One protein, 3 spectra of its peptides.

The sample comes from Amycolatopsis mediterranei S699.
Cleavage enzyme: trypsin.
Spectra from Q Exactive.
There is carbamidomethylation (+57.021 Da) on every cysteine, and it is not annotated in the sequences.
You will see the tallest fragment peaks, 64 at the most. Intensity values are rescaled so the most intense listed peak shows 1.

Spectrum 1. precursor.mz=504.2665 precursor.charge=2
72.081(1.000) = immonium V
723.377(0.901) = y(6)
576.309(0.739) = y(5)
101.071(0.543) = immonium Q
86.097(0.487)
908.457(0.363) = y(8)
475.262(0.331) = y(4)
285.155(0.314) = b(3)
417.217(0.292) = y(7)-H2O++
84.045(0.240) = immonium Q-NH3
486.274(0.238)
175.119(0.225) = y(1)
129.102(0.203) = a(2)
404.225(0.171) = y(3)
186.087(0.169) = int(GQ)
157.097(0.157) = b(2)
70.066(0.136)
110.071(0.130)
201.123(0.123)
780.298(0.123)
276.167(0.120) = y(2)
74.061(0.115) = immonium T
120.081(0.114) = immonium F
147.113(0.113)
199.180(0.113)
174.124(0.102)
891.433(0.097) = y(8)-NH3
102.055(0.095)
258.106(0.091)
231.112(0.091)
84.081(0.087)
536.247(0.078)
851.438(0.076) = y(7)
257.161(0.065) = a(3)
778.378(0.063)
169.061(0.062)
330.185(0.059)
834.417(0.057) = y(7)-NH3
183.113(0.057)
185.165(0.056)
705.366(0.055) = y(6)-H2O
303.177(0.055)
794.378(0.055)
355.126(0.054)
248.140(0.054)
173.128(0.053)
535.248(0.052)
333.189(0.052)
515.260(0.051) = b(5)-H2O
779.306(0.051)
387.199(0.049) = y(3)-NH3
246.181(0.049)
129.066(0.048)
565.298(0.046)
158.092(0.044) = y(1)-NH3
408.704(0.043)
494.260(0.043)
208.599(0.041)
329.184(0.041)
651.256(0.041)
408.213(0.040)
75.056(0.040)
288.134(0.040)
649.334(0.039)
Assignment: VGQFTAQTR
Conf.: 99%
Runners-up: none in contention

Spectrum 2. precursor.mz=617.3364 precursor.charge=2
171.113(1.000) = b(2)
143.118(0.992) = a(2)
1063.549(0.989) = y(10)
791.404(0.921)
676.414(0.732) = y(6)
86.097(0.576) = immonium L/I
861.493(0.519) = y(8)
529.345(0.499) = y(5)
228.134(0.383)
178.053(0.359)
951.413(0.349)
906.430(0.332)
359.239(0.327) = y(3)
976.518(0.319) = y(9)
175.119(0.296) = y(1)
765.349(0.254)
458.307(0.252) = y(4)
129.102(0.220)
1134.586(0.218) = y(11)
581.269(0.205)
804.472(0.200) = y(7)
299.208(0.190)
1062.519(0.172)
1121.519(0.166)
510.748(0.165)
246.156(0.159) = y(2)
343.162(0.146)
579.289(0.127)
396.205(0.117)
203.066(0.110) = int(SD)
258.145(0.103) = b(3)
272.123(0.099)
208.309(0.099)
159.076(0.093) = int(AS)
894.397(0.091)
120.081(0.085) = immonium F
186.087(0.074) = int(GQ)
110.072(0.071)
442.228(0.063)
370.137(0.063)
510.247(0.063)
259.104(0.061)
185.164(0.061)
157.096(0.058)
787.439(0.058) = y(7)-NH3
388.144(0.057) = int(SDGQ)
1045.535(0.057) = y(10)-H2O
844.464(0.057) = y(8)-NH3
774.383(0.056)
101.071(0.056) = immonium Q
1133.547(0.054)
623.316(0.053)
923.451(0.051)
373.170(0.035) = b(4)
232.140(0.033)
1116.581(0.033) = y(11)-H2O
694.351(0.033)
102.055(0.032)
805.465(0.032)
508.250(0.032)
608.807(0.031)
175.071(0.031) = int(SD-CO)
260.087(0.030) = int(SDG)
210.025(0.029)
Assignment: VASDGQFAVLAR
Conf.: 99%
Runners-up: none in contention
Further peaks fit a co-eluting peptide: VAGVDPLGGYER (2+, m/z 616.82): b(3) 228.134, b(5) 442.228, y(5) 581.269, y(6) 694.351, y(7) 791.404, y(8) 906.430, y(10) 1062.519

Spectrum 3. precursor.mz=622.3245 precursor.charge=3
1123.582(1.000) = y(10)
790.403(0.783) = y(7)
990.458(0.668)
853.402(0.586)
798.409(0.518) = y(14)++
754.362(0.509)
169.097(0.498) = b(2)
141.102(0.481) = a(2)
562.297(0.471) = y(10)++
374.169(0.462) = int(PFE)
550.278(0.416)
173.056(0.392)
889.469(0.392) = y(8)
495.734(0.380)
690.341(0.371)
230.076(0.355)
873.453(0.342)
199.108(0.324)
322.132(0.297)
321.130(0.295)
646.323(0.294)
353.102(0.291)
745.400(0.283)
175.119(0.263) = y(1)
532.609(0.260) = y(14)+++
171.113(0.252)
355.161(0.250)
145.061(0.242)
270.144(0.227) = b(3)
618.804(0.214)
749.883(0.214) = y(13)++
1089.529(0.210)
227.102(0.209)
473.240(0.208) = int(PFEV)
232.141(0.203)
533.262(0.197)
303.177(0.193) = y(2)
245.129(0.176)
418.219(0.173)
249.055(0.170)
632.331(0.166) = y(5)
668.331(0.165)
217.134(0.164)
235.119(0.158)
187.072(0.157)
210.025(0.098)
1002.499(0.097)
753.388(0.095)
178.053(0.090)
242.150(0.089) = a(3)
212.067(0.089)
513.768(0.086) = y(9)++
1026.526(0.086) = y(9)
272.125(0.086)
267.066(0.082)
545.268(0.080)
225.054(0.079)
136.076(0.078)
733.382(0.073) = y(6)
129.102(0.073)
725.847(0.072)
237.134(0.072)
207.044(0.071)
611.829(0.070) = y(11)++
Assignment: APTPFEVPHVGTTVEQR
Conf.: 99%
Runners-up: none in contention

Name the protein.
ESX secretion-associated protein EspG (RAM_01185, A0A9R0NQF2).

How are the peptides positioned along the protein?
APTPFEVPHVGTTVEQR (24-40), VASDGQFAVLAR (95-106), VGQFTAQTR (193-201).

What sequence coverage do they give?
Coverage 15% (38/254 residues).